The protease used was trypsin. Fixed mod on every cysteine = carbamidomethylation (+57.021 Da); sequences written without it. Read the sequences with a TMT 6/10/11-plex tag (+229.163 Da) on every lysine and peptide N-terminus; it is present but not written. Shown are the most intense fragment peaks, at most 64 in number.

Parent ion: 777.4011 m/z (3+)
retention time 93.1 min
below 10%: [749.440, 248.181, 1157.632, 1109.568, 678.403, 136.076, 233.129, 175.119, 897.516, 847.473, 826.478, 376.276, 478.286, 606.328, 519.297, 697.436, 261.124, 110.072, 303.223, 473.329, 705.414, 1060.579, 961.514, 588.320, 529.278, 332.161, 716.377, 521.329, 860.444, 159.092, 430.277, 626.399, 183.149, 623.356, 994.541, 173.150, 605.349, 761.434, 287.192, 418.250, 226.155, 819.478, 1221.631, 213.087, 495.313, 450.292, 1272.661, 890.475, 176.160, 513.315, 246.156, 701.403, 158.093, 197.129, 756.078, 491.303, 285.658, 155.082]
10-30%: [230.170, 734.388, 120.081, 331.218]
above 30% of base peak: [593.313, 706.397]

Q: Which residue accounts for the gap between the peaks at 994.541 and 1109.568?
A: Observed 115.027, residue mass 115.027, matched to aspartate (D).

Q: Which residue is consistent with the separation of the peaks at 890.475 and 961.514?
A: The spacing of 71.039 matches alanine (A), whose residue mass is 71.037.

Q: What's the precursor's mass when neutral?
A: Take the m/z, subtract 1.00728, multiply what remains by 3, and you get 2329.181 Da.

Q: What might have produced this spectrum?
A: TSTSQLFDPYAEALM[+15.9949]AIAR
Confidence: 99%

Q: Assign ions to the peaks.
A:
- 120.08: Imm-F
- 136.08: Imm-Y
- 158.09: y1-NH3
- 175.12: y1
- 230.17: intact tag
- 246.16: y2
- 303.22: a1
- 331.22: b1
- 332.16: int PYA
- 418.25: b2
- 430.28: y4
- 491.30: a3
- 513.32: y5-CH4SO
- 519.30: b3
- 588.32: b4-H2O
- 606.33: b4
- 626.40: y6-CH4SO
- 697.44: y7-CH4SO
- 706.40: a5
- 716.38: b5-H2O
- 734.39: b5
- 761.43: y7
- 819.48: a6
- 826.48: y8-CH4SO
- 847.47: b6
- 890.48: y8
- 897.52: y9-CH4SO
- 961.51: y9
- 994.54: b7
- 1060.58: y10-CH4SO
- 1109.57: b8
- 1157.63: y11-CH4SO
- 1221.63: y11
- 1272.66: y12-CH4SO

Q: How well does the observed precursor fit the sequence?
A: Since the calculated m/z is 777.4015, the error works out to -0.5 ppm.

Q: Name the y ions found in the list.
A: y1, y2, y4, y7, y8, y9 and y11.

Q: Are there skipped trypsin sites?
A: None.